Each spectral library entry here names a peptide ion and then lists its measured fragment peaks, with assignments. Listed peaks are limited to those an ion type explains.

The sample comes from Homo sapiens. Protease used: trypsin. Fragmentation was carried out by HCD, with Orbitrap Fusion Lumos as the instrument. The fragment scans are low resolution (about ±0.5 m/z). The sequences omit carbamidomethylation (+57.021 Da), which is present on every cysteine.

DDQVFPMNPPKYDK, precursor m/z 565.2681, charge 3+
1090.5|14 (y9 iso1)
1089.5|19 (y9)
993.4|9 (y8 iso1)
992.4|17 (y8)
862.4|14 (y7 iso1)
861.4|30 (y7)
815.3|4 (b7-H2O)
748.4|28 (y6 iso1)
747.4|63 (y6)
732.4|5 (y12++)
651.4|6 (y5 iso1)
650.4|13 (y5)
618.7|39 (y10++)
587.3|8 (b5-H2O)
559.4|12 (precursor-H2O+++)
553.3|6 (y4)
545.4|100 (y9++)
496.9|7 (y8++)
458.2|12 (b4)
431.4|6 (y7++)
425.2|5 (y3)
360.1|9 (b3 iso1)
359.1|47 (b3)
341.1|8 (b3-H2O)
262.1|8 (y2)
245.1|10 (y2-NH3)
244.1|9 (y2-H2O)
231.1|28 (b2)
203.1|17 (a2)
147.1|13 (y1)
How sure: near certain, 99%